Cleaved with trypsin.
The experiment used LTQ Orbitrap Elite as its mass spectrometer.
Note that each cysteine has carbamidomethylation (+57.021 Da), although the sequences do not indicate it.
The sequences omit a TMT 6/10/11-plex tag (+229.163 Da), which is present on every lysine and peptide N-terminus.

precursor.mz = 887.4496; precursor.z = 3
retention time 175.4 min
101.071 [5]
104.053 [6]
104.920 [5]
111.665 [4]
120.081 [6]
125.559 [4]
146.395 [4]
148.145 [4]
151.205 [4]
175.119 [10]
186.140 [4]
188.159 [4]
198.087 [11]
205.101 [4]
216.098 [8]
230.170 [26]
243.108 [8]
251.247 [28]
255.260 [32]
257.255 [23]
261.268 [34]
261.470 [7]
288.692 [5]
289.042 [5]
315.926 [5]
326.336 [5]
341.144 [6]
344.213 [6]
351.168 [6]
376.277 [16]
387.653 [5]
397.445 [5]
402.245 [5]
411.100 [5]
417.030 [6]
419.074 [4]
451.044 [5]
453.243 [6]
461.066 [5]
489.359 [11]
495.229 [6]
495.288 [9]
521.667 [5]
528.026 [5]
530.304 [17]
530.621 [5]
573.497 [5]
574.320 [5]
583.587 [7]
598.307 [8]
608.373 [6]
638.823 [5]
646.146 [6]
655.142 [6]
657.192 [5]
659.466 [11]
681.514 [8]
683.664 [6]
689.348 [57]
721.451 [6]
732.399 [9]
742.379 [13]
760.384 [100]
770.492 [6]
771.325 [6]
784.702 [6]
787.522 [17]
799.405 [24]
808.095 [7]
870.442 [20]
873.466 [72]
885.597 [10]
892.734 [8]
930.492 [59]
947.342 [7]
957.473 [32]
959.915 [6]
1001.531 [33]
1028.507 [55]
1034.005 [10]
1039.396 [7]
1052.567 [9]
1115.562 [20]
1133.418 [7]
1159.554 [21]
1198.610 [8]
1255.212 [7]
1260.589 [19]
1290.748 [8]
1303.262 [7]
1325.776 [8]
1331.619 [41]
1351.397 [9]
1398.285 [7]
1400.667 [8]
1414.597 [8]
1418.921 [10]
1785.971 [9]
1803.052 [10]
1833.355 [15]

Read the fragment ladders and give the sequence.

The precursor appears at m/z 887.4496 with charge 3+; its neutral mass is 2659.327 Da.

y series read C-terminus first; origin at water plus a proton (19.018):
y1 175.119: +156.101 = R
y3 402.245: +227.126 = a gap (could be A + R, or L/I + N, or Q + V, in either order)
y4 530.304: +128.059 = Q
y6 742.379: +212.075 = a gap (could be D + P, in either order)
y7 799.405: +57.026 = G
y8 870.442: +71.037 = A
y9 957.473: +87.031 = S
y10 1028.507: +71.034 = A
y11 1159.554: +131.047 = M
y12 1260.589: +101.035 = T
Difference between MH+ and the last y ion: 1399.75 = a gap, left open

b ions read from the N-terminal end; the starting point is a proton (1.007):
b1 344.213: +343.206 = N with the terminal +229.16
b3 574.320: +230.107 = a gap (could be E + T, or M + V, in either order)
b4 689.348: +115.028 = D
b5 760.384: +71.036 = A
b6 873.466: +113.082 = L/I
b7 930.492: +57.026 = G
b8 1001.531: +71.039 = A
b9 1115.562: +114.031 = N

Between the cleavages of b 1115.562 and y 1260.589, by the precursor mass: 285.19 = a gap, left open

Combined: N[230.107]DALGAN[285.19]TMASAG[212.075]Q[227.126]R. These steps give only the mass of each gap. L stands for leucine or isoleucine, which have the same mass.

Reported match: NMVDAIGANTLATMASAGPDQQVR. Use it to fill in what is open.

The gap of 230.107 is MV, calculated 230.109.
The gap of 285.19 is TLA, calculated 285.169.
The gap of 212.075 is PD, calculated 212.080.
The gap of 227.126 is QV, calculated 227.127.
Its calculated mass is 2659.326 Da, and the precursor gives 2659.327.

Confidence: near certain, 99%
Ion assignments:
imm(Q)	101.071
imm(M)	104.053
y1	175.119
internal NT-H2O	198.087
internal NT	216.098
whole tag	230.170
internal GAN	243.108
internal PDQ	341.144
b1	344.213
y3	402.245
y4	530.304
b3	574.320
b4	689.348
y6	742.379
b5	760.384
y7	799.405
y8	870.442
b6	873.466
b7	930.492
y9	957.473
b8	1001.531
y10	1028.507
b9	1115.562
y11	1159.554
b10-H2O	1198.610
y12	1260.589